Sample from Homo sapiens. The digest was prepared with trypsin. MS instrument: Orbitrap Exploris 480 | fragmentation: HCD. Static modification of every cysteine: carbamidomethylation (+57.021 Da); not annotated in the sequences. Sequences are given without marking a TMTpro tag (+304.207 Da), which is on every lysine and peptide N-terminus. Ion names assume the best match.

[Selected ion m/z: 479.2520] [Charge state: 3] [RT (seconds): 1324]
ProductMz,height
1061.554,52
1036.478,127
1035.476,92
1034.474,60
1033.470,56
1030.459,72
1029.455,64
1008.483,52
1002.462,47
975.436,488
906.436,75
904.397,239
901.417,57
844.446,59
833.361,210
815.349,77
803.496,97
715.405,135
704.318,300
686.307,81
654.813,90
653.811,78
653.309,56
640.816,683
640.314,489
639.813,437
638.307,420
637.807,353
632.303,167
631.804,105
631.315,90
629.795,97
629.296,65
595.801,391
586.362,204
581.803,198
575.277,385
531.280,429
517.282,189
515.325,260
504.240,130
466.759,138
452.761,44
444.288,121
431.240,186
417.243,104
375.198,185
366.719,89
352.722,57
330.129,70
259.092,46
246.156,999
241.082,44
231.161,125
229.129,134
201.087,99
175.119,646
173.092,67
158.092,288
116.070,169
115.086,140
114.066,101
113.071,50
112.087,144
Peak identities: 175.119 (y1+), 246.156 (y2+), 375.198 (y3+), 504.240 (y4+), 575.277 (y5+), 704.318 (y6+), 833.361 (y7+), 904.397 (y8+), 975.436 (y9+), 231.161 (b1++), 366.719 (b4++), 431.240 (b5++), 466.759 (b6++), 1061.554 (b7+), 531.280 (b7++), 595.801 (b8++), 631.315 (b9++), 158.092 (y1-NH3+), 229.129 (y2-NH3+), 686.307 (y6-H2O+), 815.349 (y7-H2O+), 515.325 (b2-NH3+), 586.362 (b3-NH3+), 715.405 (b4-NH3+), 844.446 (b5-NH3+), 173.092 (internal AE-CO), 201.087 (internal AE), 241.082 (internal EE-H2O), 259.092 (internal EE), 330.129 (internal AEE), 112.087 (immonium R-NH3)
Leading candidate: RAAEEAEEAR (prob. 99%)
Mods: only the fixed ones; Theoretical neutral mass: 1434.7388 Da; Error: -3.2 ppm; Intensity explained: 58%; Observed mass: 1434.734 Da; Order not fixed by the main ion series: none